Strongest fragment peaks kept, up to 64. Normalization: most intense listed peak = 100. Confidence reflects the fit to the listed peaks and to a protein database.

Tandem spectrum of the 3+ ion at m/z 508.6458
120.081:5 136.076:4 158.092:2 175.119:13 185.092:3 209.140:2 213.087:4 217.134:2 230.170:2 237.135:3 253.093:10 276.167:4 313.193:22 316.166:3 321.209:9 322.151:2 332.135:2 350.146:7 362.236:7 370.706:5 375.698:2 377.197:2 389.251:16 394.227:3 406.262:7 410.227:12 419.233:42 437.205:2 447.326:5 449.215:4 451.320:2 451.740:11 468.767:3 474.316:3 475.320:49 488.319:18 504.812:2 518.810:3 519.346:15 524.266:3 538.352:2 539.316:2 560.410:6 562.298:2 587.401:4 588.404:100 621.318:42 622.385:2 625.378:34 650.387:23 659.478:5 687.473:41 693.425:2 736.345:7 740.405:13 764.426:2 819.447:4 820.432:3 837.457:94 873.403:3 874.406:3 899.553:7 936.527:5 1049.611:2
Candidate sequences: {"[+304.2071]-GLLVPDHVITR": "secure"}
Elemental formula: C63[13C]7H119N17[15N]2O18
Theoretical neutral mass: 1522.9156 Da
Cleavages seen: 10 of 10
Protein's organism: Mus musculus
Observed mass: 1522.916 Da
Identified fragments: {"b3": 588.40, "y7": 837.46, "b2": 475.32, "y7++": 419.23, "b4": 687.47, "y5": 625.38, "y5++": 313.19, "y4": 488.32, "y3": 389.25, "y6": 740.41, "y1": 175.12, "y7-H2O++": 410.23, "DH internal": 253.09, "b6": 899.55, "PDH internal": 350.15, "b1": 362.24, "a3": 560.41, "y8": 936.53, "a4": 659.48, "a2": 447.33, "y6++": 370.71, "PD internal": 213.09, "VPDH internal": 449.22, "y7-H2O": 819.45, "y2": 276.17, "y8++": 468.77, "b7++": 518.81, "y7-NH3": 820.43, "HV internal": 237.14, "PD-CO internal": 185.09, "HV-CO internal": 209.14, "y9": 1049.61, "y1-NH3": 158.09, "PDHVI internal": 562.30}

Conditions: This sample is of Mus musculus origin. Conditions of this sample: extract: streptavidin-enriched biotinylated proteins; fraction: fraction 8. Cleavage enzyme: trypsin. Fragmentation method: HCD.